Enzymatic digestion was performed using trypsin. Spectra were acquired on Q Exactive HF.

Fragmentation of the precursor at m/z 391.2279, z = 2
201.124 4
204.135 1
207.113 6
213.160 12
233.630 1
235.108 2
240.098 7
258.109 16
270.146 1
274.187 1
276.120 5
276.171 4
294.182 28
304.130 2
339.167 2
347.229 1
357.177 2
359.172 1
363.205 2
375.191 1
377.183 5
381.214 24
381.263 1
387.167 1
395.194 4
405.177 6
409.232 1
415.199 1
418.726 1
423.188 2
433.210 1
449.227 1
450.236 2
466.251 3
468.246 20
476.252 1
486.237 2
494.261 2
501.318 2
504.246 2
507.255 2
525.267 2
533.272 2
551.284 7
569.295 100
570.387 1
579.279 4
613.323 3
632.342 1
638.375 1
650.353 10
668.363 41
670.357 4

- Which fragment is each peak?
  y2+ +FK: 294.182
y3+ +S: 381.214
y4+ +S: 468.246
y5+ +T: 569.295
y6+ +V: 668.363
b2+ +IV: 213.160
y2-H2O+: 276.171
y3-H2O+: 363.205
y4-H2O+: 450.236
y5-H2O+: 551.284
y6-H2O+: 650.353
int VT: 201.124
int SF-CO: 207.113
int SF: 235.108
int TSS-H2O: 258.109
int TSS: 276.120
int VTSS: 375.191
int TSSF: 423.188

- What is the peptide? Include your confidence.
  IVTSSFK
Estimated confidence: secure, 99%

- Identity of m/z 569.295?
  Assignment for m/z 569.295: y5+, i.e. the last 5 residues (TSSFK), charge 1+.

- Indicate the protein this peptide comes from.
  Lysosomal Pro-X carboxypeptidase (LOC113516374, A0A6J1WND4), residues 192 to 198.